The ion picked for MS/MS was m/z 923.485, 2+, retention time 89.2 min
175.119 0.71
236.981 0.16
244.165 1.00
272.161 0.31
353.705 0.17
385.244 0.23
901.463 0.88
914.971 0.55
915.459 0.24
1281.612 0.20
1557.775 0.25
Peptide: [Carbamidomethyl]-TIIYNTNSRPSGVPNR
ID confidence: 35%
Measured neutral mass: 1844.955 Da
Peak labels:
244.17  a2
175.12  y1
914.97  precursor-NH3²⁺
272.16  b2
1557.78  b14
385.24  b3
1281.61  y12-NH3

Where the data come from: This sample is of Canis lupus familiaris origin. Recorded for this sample: material: serum; extract: SCX elution 100 mM NH4HCO3. Enzymatic digestion was performed using trypsin. The experiment used Q Exactive as its mass spectrometer.